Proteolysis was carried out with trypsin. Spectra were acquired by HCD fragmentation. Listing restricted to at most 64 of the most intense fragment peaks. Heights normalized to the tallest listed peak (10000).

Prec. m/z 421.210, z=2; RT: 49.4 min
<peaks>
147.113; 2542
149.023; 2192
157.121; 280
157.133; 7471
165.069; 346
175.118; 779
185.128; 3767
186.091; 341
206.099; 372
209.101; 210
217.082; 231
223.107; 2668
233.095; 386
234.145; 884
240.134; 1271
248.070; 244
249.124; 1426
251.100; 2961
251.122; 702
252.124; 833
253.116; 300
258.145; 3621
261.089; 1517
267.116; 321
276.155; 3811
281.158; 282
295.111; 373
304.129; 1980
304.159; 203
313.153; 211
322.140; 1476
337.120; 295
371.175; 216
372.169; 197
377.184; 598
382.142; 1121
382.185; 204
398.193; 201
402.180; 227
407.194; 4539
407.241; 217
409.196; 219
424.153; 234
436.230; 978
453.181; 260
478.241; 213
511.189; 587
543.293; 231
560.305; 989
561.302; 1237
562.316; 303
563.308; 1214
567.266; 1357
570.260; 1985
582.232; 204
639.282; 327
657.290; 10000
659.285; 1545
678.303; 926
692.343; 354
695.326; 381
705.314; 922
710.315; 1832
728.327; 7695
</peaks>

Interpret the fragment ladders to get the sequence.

Precursor: m/z 421.210; charge: 2+; neutral mass: 840.405 Da.

The y series is read from the C-terminus and starts from water plus a proton (19.018):
y1 147.113: +128.095 = K
y2 276.155: +129.042 = E
y3 407.194: +131.039 = M
y4 570.260: +163.066 = Y
y5 657.290: +87.030 = S
y6 728.327: +71.037 = A
Remaining mass between the last y ion and MH+: 113.09 = L/I

LASYMEK is the matched peptide, and its calculated mass is 840.405 Da. The ladders do not distinguish L from I.

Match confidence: confident
Peak assignments:
147.113  y(1)
157.133  a(2)
185.128  b(2)
223.107  int SY-CO
233.095  int ME-CO
251.100  int SY
258.145  y(2)-H2O
261.089  int ME
267.116  int YM-CO
276.155  y(2)
295.111  int YM
304.129  int ASY-H2O
322.140  int ASY
382.142  int SYM
407.194  y(3)
424.153  int YME
453.181  int ASYM
511.189  int SYME
570.260  y(4)
639.282  y(5)-H2O
657.290  y(5)
710.315  y(6)-H2O
728.327  y(6)